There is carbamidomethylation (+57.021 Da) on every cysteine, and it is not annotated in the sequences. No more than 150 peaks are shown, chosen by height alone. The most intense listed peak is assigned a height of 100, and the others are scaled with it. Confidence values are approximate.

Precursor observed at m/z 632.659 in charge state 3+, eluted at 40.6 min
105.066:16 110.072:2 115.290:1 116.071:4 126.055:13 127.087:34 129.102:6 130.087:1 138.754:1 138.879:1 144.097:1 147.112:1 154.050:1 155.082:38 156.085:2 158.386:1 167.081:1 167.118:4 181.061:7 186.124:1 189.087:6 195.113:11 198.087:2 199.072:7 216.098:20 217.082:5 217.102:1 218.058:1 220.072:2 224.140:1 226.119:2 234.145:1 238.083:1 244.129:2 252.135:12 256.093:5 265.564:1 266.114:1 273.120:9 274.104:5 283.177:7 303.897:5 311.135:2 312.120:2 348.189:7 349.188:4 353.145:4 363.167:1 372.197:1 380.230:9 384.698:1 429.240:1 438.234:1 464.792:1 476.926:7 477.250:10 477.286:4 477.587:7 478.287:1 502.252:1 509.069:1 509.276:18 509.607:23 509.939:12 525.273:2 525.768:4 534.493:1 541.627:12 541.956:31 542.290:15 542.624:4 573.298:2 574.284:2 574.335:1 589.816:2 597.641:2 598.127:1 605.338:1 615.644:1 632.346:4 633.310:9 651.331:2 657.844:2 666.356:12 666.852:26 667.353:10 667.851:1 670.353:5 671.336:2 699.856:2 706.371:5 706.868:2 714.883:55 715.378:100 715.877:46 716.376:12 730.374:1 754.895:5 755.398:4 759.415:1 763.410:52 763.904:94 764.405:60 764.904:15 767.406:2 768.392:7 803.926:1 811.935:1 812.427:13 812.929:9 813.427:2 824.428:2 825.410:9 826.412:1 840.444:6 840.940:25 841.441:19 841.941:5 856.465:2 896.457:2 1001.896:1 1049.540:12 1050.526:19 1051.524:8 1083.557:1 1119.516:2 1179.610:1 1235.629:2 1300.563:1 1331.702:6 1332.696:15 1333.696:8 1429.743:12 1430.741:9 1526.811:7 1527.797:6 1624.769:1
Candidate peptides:
1. SQGPPPPGKPQGPPPQ[+0.9840]GGSK (very likely, 90%)
2. SQGPPPPGKPQ[+0.9840]GPPPQGGSK (long shot, 10%)
Mods: deamidation on Q16 | Formula: C83H130N24O27 | Monoisotopic mass: 1894.9537 Da | Matched intensity: 69% | Residues the ladder does not order: S1-Q2, P10-Q11, P15-Q16
Peak labels, taking the likeliest candidate:
int GP-CO	127.087
y1-H2O	129.102
y1-NH3	130.087
y1	147.112
int GP	155.082
int GP M+1	156.085
int PP-CO	167.118
int GK	186.124
int PP	195.113
b2-H2O	198.087
b2-NH3	199.072
b2	216.098
b2 M+1	217.102
int PQ	226.119
y2	234.145
int GPP	252.135
b3-NH3	256.093
b3	273.120
int PGK	283.177
y4	348.189
int GPPP	349.188
b4-NH3	353.145
int PPGK	380.230
y8^2+	384.698
int PQGPP	477.250
int PPPGK	477.286
int PPPGK M+1	478.287
y11^2+	525.768
y17^3+	541.956
y17^3+ M+1	542.290
y17^3+ M+2	542.624
y6	574.284
int PPPPGK	574.335
y12^2+	589.816
int PPGKPQ	605.338
y14-H2O^2+	657.844
y14^2+	666.852
y14^2+ M+1	667.353
y14^2+ M+2	667.851
y7	671.336
y15-H2O^2+	706.371
y15-H2O^2+ M+1	706.868
y15^2+	715.378
y15^2+ M+1	715.877
y15^2+ M+2	716.376
y16-H2O^2+	754.895
y16-H2O^2+ M+1	755.398
y16^2+	763.904
y16^2+ M+1	764.405
y16^2+ M+2	764.904
y8	768.392
y17-NH3^2+	803.926
y17^2+	812.427
y17^2+ M+1	812.929
y17^2+ M+2	813.427
y9	825.410
y9 M+1	826.412
y18^2+	840.940
y18^2+ M+1	841.441
y18^2+ M+2	841.941
y19-NH3^2+	896.457
y11	1050.526
y11 M+1	1051.524
y13	1235.629
y14	1332.696
y14 M+1	1333.696
y15	1429.743
y15 M+1	1430.741
y16	1526.811

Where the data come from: Material from Homo sapiens was analysed. Sample details: material: stimulated saliva; extract: LysC and trypsin digest; method: nano-LC C18 reversed phase, Q Exactive HF, top12 DDA HCD. Fragmentation was done with HCD.